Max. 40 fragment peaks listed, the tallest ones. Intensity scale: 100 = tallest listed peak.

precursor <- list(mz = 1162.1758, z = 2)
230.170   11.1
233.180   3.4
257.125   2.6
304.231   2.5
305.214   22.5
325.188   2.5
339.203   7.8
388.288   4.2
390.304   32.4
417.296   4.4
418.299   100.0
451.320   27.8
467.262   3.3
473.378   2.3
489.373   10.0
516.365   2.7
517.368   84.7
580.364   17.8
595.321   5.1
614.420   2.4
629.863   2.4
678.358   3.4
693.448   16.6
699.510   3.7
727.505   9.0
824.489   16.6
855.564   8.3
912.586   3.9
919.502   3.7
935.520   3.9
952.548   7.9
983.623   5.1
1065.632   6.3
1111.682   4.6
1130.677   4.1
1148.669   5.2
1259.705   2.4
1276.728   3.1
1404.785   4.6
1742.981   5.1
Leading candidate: [TMTpro]-IVPLQGAQM[Oxidation]LQMLEK[TMTpro], probability 99%
Chemical formula: C91[13C]14H181N21[15N]4O28S2
Precursor error: +3.0 ppm
Backbone bonds with an ion: 14 of 14
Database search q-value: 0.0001
Source protein: Glycine N-acyltransferase (Glyat, Q91XE0)
Location: 2-16
Taxon: Mus musculus
Residues the ladder does not order: none
Labelled peaks:
230.170   11.1 (?)
233.180   3.4 (?)
257.125   2.6 (internal QGA)
304.231   2.5 (?)
305.214   22.5 (intact tag)
325.188   2.5 (?)
339.203   7.8 (internal PLQ)
388.288   4.2 (?)
390.304   32.4 (a1)
417.296   4.4 (?)
418.299   100.0 (b1)
451.320   27.8 (y1)
467.262   3.3 (internal PLQGA)
473.378   2.3 (?)
489.373   10.0 (a2)
516.365   2.7 (?)
517.368   84.7 (b2)
580.364   17.8 (y2)
595.321   5.1 (internal PLQGAQ)
614.420   2.4 (b3)
629.863   2.4 (?)
678.358   3.4 (?)
693.448   16.6 (y3)
699.510   3.7 (a4)
727.505   9.0 (b4)
824.489   16.6 (y4)
855.564   8.3 (b5)
912.586   3.9 (b6)
919.502   3.7 (?)
935.520   3.9 (y5-NH3)
952.548   7.9 (y5)
983.623   5.1 (b7)
1065.632   6.3 (y6)
1111.682   4.6 (b8)
1130.677   4.1 (?)
1148.669   5.2 (y7-CH4SO)
1259.705   2.4 (?)
1276.728   3.1 (y8-CH4SO)
1404.785   4.6 (y10-CH4SO)
1742.981   5.1 (y13-CH4SO)

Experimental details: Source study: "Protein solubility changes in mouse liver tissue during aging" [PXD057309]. The specimen is from Mus musculus. The study examines how protein solubility changes in mouse liver with age, profiling soluble and insoluble (insolubilome) protein fractions. Liver tissue fractions from mice of different ages were TMT 18-plex labelled, pooled and fractionated, so each run holds all conditions. Liver fractions run on short gels, in-gel trypsin digestion, TMT 18-plex labelling, pooled, basic pH reverse-phase offline fractionation, nano C18 acidic LC-MS/MS (90 min) in data-dependent HCD mode. For digestion, trypsin was used. Instrument used: Orbitrap Exploris 480. Fragmentation used: HCD.